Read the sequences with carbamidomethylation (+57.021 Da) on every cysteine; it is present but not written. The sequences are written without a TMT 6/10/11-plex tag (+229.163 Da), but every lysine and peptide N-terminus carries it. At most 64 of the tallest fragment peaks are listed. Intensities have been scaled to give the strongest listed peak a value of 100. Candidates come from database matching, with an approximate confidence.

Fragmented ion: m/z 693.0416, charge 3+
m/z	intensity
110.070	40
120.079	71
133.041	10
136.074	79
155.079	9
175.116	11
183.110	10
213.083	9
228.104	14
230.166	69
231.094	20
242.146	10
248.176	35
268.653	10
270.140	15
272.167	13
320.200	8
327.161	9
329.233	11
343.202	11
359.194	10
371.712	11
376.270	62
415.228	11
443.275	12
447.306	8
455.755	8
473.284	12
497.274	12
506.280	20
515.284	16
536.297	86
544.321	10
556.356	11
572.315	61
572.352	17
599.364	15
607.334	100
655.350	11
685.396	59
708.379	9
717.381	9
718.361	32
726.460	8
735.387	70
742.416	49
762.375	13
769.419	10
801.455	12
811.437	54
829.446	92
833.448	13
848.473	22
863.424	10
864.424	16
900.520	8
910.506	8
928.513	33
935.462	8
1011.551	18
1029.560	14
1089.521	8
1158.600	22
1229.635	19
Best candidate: VNQ(+0.98)IGSVTEAIQACK
How sure: likely, 80%
Alternatives: VN(+0.98)QIGSVTEAIQACK (long shot, 20%)
Taxon: Mus musculus
Neutral mass: 2076.103 Da
Identified fragments for the leading candidate: 376.270 [y1], 536.297 [y2], 268.653 [y2^2], 607.334 [y3], 735.387 [y4], 848.473 [y5], 329.233 [b1], 443.275 [b2], 572.315 [b3], 685.396 [b4], 742.416 [b5], 829.446 [b6], 928.513 [b7], 1029.560 [b8], 1158.600 [b9], 1229.635 [b10], 717.381 [y4-H2O], 718.361 [y4-NH3], 811.437 [b6-H2O], 910.506 [b7-H2O], 1011.551 [b8-H2O], 544.321 [a3], 801.455 [a6], 900.520 [a7], 213.083 [internal TE-H2O], 231.094 [internal TE], 242.146 [internal IQ], 133.041 [imm. C(cam)], 230.166 [cleaved tag]

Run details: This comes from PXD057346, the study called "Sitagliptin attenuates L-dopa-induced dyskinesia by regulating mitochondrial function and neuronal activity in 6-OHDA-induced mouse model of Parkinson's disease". Species of origin: Mus musculus. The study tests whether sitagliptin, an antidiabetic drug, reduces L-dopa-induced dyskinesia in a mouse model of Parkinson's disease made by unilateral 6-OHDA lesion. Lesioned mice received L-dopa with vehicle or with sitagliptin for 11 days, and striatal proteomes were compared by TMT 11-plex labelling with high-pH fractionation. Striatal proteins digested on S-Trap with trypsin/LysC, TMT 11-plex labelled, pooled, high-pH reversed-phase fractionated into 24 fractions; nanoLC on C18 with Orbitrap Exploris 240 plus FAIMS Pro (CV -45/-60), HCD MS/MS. Conditions of this sample: run type: fraction series; material: striatum; mixed conditions: vehicle + L-dopa and sitagliptin + L-dopa; fraction: fraction 03. Digestion: trypsin. These are HCD spectra acquired on Orbitrap Exploris 240.